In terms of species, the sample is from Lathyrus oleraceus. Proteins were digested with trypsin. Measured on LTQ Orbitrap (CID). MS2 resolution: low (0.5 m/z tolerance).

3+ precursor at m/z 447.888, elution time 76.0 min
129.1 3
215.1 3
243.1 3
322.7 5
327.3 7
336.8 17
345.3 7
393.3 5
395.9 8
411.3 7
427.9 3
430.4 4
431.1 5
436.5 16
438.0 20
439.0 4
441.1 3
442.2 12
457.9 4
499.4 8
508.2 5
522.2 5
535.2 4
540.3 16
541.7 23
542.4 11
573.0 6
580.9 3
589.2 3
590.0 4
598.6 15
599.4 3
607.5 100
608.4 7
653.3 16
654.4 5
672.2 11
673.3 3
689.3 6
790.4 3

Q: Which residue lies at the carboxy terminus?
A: Lysine, i.e. K.

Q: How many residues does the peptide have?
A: It has 10 residues.

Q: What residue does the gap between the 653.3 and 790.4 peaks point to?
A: Observed 137.1, residue mass 137.1, matched to histidine (H).

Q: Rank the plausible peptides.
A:
  KMYEHIETYK (high)

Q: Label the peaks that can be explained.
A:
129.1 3 y1-H2O+
215.1 3 n/a
243.1 3 b2-NH3+
322.7 5 n/a
327.3 7 y5++
336.8 17 n/a
345.3 7 b5++
393.3 5 n/a
395.9 8 y6++
411.3 7 y3+
427.9 3 n/a
430.4 4 n/a
431.1 5 n/a
436.5 16 n/a
438.0 20 n/a
439.0 4 n/a
441.1 3 n/a
442.2 12 p-H2O+++
457.9 4 n/a
499.4 8 n/a
508.2 5 n/a
522.2 5 y4-H2O+
535.2 4 b4-NH3+
540.3 16 y4+
541.7 23 y8++
542.4 11 n/a
573.0 6 n/a
580.9 3 n/a
589.2 3 n/a
590.0 4 n/a
598.6 15 b9++ or y9-H2O++
599.4 3 n/a
607.5 100 y9++
608.4 7 n/a
653.3 16 y5+
654.4 5 y5+ isotope
672.2 11 b5-NH3+
673.3 3 b5-NH3+ isotope
689.3 6 b5+
790.4 3 y6+

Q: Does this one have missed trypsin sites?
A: The peptide has 1, after K1.

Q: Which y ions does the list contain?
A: y3, y4, y5, y6, y8 and y9.

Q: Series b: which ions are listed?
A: b5.

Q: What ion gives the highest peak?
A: The peak at m/z 607.5 is the ion y9++, which here means the last 9 residues (MYEHIETYK), charge 2+.